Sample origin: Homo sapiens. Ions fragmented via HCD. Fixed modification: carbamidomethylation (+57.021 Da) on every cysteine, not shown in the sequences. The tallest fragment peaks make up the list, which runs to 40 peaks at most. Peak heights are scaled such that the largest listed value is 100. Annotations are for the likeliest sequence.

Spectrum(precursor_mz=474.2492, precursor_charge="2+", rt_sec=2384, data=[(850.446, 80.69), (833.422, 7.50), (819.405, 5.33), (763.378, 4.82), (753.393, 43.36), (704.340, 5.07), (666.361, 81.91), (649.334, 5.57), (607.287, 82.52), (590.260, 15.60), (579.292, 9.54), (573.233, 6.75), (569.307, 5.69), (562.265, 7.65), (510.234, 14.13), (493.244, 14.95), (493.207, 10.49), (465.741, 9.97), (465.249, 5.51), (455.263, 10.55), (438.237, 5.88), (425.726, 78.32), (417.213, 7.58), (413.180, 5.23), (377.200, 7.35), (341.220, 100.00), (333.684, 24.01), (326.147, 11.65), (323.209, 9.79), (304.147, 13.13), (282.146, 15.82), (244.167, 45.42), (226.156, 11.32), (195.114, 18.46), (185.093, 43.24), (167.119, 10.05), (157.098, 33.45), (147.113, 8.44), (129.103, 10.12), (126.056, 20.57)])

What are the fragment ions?
129.103 y1-H2O, 147.113 y1, 157.098 int PS-CO, 167.119 a2, 185.093 int PS, 195.114 b2, 226.156 y2-H2O, 244.167 y2, 282.146 b3, 323.209 y3-H2O, 326.147 int PNN, 333.684 y6 2+, 341.220 y3, 377.200 y7 2+, 413.180 int SPNN, 417.213 y8-NH3 2+, 425.726 y8 2+, 438.237 y4-NH3, 455.263 y4, 465.249 p-H2O 2+, 465.741 p-NH3 2+, 493.244 b5, 510.234 int PSPNN, 569.307 y5, 579.292 a6, 590.260 b6-NH3, 607.287 b6, 649.334 y6-NH3, 666.361 y6, 704.340 b7, 753.393 y7, 833.422 y8-NH3, 850.446 y8

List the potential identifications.
PPSPNNPPK
Probability: 0.90

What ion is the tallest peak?
That peak, m/z 341.220, is y3: the last 3 residues (PPK), charge 1+.

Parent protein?
Mucin-7 (MUC7, Q8TAX7), residues 75 to 83.